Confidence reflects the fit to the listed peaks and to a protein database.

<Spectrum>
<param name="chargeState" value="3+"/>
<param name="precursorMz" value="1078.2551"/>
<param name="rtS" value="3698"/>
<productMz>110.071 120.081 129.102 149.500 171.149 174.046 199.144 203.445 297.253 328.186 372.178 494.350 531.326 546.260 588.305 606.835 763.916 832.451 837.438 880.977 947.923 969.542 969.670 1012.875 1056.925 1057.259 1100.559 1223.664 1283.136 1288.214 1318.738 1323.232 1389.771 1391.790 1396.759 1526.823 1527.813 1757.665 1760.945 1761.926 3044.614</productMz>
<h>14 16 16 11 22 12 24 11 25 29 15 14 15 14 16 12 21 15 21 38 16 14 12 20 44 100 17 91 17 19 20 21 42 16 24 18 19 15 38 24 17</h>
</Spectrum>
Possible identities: {"VVELM[Oxidation]AKPNTLFLPHHADADFLLLVLSGR": 0.90}
Calculated mass: 3231.7478 Da; Explained intensity: 66%; Bonds covered: 12 of 28; Protein match: Cupin type-1 domain-containing protein (GLYMA_10G246500, A0A0R0HYM3); Protein positions: 232-260; Species: Glycine max; Observed mass: 3231.743 Da; Residues the ladder does not order: A6-K7, P8-L11, F12-L13, D18-L24, V25-R29
Annotated peaks:
- y5, 531.326
- y12, 1318.738
- y13, 1389.771
- y14, 1526.823
- y14++, 763.916
- y15++, 832.451
- y16, 1760.945
- y16++, 880.977
- y22++, 1223.664
- y24++, 1323.232
- y25++, 1396.759
- b2, 199.144
- b3, 328.186
- b5, 588.305
- b11++, 606.835
- a2, 171.149
- precursor-CH4SO+++, 1056.925
- PHH internal, 372.178
- H immonium, 110.071
- F immonium, 120.081
- precursor-CH4SO+++ M+1, 1057.259

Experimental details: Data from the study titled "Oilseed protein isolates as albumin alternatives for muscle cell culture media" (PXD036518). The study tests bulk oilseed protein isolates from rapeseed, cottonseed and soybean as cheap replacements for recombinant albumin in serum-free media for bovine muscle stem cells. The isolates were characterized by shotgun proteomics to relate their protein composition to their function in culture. Conditions of this sample: organism: Glycine max; material: soybean protein isolate; extract: alkaline extraction, acid precipitation, soluble at pH 7.2, ultrafiltration 3 kDa. The sample was digested using trypsin. MS2 spectra: HCD, acquired on Orbitrap Exploris 480.